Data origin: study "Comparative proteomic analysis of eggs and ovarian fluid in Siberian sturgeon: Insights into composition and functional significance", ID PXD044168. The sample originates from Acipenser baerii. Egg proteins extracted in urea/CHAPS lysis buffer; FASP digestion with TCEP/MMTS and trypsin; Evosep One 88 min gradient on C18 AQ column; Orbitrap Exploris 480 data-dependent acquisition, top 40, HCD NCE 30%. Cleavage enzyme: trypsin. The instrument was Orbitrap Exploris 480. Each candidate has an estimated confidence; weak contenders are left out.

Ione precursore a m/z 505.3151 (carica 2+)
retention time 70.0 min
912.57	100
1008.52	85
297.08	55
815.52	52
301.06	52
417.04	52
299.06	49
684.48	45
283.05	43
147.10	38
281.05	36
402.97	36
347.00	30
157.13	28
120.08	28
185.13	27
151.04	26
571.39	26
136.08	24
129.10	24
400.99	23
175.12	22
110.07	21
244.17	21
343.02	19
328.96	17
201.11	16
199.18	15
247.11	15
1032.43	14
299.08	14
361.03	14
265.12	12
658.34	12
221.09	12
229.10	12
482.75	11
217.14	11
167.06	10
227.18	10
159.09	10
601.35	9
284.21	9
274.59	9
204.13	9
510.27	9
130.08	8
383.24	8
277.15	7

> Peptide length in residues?
Its length is 9 residues.

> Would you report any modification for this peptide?
No, nothing to report.

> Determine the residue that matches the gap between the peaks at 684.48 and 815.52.
Between the peaks lies a gap of 131.04, matching methionine (M), for which the residue mass is 131.04.

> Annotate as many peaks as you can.
175.12,y1
571.39,y5
684.48,y6
815.52,y7
912.57,y8
510.27,b5

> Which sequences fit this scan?
1) PPMLALVLR (0.99)

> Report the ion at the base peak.
Ion: y8. m/z: 912.57. Corresponds to the last 8 residues (PMLALVLR), charge 1+.